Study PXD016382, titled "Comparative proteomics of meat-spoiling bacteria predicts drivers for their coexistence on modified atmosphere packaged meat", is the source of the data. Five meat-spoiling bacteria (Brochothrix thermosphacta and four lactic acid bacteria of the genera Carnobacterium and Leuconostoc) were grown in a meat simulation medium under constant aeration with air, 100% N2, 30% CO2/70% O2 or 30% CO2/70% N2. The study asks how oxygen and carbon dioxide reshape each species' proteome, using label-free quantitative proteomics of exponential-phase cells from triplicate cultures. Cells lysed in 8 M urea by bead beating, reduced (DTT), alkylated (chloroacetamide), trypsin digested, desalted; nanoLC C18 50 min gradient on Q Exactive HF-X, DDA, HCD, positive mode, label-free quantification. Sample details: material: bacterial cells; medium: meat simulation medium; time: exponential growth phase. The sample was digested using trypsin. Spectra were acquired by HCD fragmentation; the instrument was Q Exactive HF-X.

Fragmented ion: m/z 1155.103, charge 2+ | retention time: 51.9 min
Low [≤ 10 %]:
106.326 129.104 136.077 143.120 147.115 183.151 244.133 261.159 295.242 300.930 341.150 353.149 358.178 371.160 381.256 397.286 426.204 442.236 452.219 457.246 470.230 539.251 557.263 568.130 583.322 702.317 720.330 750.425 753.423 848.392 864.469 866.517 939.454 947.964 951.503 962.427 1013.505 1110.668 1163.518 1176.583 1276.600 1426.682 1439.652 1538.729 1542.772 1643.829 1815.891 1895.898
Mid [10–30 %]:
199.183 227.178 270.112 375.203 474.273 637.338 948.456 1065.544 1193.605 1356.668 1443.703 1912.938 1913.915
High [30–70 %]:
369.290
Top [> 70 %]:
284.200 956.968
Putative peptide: IIGLPGDTVSYQNSNLYVNNK
Conf.: 99%
Mods: none | Calculated monoisotopic mass: 2308.1699 Da | Intensity explained: 85% | Protein match: Signal peptidase I (lepB, A0A9Q3XWA8) | Residues: 87-107 | Organism: Leuconostoc gasicomitatum | Neutral mass: 2308.191 Da | Residues whose order the peaks leave open: P5-D7
Assigned peaks:
147.115  y(1) +K
261.159  y(2) +N
375.203  y(3) +N
474.273  y(4) +V
637.338  y(5) +Y
750.425  y(6) +L
864.469  y(7) +N
951.503  y(8) +S
1065.544  y(9) +N
1193.605  y(10) +Q
1356.668  y(11) +Y
1443.703  y(12) +S
1542.772  y(13) +V
1643.829  y(14) +T
1912.938  y(17) +PGD
956.968  y(17)++
1013.505  y(18)++ +L
227.178  b(2) +II
284.200  b(3) +G
397.286  b(4) +L
866.517  b(9)
129.104  y(1)-H2O
244.133  y(2)-NH3
358.178  y(3)-NH3
457.246  y(4)-NH3
1176.583  y(10)-NH3
1426.682  y(12)-NH3
1895.898  y(17)-NH3
947.964  y(17)-H2O++
948.456  y(17)-NH3++
199.183  a(2)
369.290  a(4)
270.112  int(PGD)
371.160  int(PGDT)
381.256  int(IGLP)
470.230  int(PGDTV)
557.263  int(PGDTVS)
136.077  imm(Y)